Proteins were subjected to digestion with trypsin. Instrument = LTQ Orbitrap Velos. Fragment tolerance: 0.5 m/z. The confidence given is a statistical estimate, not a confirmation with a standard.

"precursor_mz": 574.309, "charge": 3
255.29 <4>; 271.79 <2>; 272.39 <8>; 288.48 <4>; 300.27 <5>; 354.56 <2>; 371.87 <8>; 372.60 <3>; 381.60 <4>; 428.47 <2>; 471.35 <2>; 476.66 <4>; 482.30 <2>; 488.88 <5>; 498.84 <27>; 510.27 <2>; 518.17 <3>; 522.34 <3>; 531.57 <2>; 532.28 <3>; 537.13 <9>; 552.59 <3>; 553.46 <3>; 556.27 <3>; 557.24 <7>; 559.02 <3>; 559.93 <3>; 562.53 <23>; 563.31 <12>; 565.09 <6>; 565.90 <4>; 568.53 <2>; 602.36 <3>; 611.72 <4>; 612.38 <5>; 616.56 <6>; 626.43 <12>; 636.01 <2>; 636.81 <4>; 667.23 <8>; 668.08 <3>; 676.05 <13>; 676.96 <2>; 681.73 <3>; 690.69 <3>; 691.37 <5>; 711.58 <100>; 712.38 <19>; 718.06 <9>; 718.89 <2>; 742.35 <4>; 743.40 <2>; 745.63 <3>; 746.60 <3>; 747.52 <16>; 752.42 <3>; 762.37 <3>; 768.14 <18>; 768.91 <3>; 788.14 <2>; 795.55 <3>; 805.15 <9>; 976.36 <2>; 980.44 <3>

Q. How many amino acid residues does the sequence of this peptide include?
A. A total of 15 residues.

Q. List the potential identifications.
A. WLAQVLQHNLQGGEK [almost certain]

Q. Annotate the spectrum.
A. b2 (300.27); b8^2 (488.88); b9-18^2 (537.13); y10^2 (562.53); y12^2 (676.05); b6 or y13^2 (711.58); y14^2 (768.14)

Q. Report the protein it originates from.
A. Farnesyl diphosphate synthase (BEMITA_LOCUS12403, A0A9P0AMQ2), residues 99 to 113.